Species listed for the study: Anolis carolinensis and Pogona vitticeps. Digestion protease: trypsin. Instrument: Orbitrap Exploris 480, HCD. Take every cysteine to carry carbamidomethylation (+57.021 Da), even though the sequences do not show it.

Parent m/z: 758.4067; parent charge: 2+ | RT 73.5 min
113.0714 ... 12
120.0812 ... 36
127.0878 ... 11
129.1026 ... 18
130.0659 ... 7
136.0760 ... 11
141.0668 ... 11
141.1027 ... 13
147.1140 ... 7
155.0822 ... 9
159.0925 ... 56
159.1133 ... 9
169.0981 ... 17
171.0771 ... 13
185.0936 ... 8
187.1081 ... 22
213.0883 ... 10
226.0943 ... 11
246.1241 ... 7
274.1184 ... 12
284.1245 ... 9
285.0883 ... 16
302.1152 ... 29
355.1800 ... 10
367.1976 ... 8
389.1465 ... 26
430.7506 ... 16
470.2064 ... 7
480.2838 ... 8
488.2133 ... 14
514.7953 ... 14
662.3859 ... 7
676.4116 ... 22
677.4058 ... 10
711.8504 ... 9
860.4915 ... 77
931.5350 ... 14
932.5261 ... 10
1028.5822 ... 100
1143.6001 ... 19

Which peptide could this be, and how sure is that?
- VSWDPAPSPVLGYK: 90%

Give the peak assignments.
1028.5822 [y10], 860.4915 [y8], 159.0925 [immonium W], 302.1152 [WD internal], 389.1465 [SWD internal], 187.1081 [b2], 676.4116 [y6], 1143.6001 [y11], 129.1026 [y1-H2O], 169.0981 [b2-H2O], 430.7506 [y8^2], 514.7953 [y10^2], 488.2133 [b4], 931.5350 [y9], 274.1184 [SW internal], 136.0760 [immonium Y], 213.0883 [DP internal], 355.1800 [b3-H2O], 159.1133 [a2], 284.1245 [DPA internal], 185.0936 [PS internal], 480.2838 [y4], 367.1976 [y3], 147.1140 [y1], 246.1241 [SW-CO internal], 470.2064 [b4-H2O]

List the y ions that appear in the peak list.
y1, y3, y4, y6, y8, y9, y10 and y11.

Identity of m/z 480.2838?
The peak at m/z 480.2838 is y4: the last 4 residues (LGYK), charge 1+.

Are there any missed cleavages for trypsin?
No site was missed.

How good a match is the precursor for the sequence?
The m/z calculates to 758.3957, so the error is +14.4 ppm.